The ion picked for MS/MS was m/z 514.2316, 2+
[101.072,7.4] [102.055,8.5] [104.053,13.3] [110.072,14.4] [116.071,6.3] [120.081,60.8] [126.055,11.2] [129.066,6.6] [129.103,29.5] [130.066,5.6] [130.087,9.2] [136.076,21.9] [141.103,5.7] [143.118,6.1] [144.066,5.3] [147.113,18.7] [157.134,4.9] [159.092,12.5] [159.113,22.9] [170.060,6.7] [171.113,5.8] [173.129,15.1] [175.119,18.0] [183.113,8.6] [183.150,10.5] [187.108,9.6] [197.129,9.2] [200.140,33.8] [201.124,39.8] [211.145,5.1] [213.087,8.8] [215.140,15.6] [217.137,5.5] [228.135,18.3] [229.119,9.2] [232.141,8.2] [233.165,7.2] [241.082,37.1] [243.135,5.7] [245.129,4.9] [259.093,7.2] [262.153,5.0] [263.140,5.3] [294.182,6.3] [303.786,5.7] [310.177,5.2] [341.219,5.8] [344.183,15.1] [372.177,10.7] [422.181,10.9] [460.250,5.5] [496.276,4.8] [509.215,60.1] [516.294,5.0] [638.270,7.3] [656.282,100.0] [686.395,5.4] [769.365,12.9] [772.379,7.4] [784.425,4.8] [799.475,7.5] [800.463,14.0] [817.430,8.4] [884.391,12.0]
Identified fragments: y5 656.282; F immonium 120.081; y4 509.215; DL-CO internal 201.124; b2-H2O 241.082; y1 175.119; a3 344.183; y6 769.365; y7 884.391; y3 422.181; b3 372.177; DL internal 229.119; y5-H2O 638.270; b2 259.093; a1 116.071; b1 144.066; y2 262.153
First choice: [Acetyl]-TDLFSC[Carbamidomethyl]SR (near certain, 99%)
Mods: acetylation on the N-terminus and carbamidomethylation on C6
Chemical formula: C42H66N12O16S
Theoretical neutral mass: 1026.4440 Da
Precursor error: +4.5 ppm
Source protein: Calcium/calmodulin-dependent protein kinase type IV (LOC116306039, A0A6P8IWZ9)

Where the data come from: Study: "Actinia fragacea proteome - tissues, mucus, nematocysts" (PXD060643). This sample is of Actinia fragacea origin. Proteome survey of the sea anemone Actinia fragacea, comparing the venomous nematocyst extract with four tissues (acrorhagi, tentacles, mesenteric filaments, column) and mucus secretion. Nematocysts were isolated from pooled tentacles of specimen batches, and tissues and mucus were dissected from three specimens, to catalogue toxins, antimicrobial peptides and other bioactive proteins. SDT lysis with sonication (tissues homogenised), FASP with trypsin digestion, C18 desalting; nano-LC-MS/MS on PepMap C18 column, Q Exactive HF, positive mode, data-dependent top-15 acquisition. The sample: extract: SDT buffer protein extract, trypsin digest. Protein cleavage by trypsin. Instrument and fragmentation method: Q Exactive HF, HCD.